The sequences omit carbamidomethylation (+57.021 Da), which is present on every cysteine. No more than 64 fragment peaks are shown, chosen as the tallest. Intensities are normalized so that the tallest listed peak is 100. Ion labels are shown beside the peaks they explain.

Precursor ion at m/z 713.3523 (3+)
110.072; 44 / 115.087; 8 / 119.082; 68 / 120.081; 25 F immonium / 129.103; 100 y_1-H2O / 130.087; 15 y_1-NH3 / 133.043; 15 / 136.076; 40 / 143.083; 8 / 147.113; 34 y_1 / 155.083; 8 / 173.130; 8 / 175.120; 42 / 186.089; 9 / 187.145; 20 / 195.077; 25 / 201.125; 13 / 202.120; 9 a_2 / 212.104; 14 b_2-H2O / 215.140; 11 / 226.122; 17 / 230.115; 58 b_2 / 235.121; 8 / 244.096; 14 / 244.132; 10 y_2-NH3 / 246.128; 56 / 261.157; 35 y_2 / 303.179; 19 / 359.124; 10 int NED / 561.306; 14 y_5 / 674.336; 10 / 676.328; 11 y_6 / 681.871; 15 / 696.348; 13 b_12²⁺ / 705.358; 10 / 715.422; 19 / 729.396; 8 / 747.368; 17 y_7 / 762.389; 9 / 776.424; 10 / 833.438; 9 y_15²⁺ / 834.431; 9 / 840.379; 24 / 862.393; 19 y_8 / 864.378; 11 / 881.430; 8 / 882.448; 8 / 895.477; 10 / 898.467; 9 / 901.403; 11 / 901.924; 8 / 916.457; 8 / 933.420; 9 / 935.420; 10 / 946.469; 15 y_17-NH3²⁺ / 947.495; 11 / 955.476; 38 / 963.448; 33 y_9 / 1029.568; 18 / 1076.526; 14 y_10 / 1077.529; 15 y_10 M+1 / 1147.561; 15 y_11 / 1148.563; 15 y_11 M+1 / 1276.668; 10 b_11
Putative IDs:
- TQNEDFKKALTDADNSVNK (prob. 99%)
PTMs: none | Chemical formula: C89H144N26O35 | Calculated mass: 2137.0287 Da | Mass error: +3.0 ppm | Matched intensity: 42% | Bond coverage: 11 of 18 | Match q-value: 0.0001 | Protein: Laminin subunit alpha-3 (LAMA3, Q16787) | Protein positions: 2323-2341 | Protein's organism: Homo sapiens | Neutral mass: 2137.035 Da | Order not shown by the fragments: T1-Q2, N3-E4, D5-K8, N15-V17

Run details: Derived from Homo sapiens. Conditions of this sample: material: integrin adhesion complexes from keratinocytes; time: 72 h culture; extract: DTBP-crosslinked integrin adhesion complex isolation, in-gel trypsin digestion. The digesting enzyme was trypsin. The instrument was Q Exactive HF.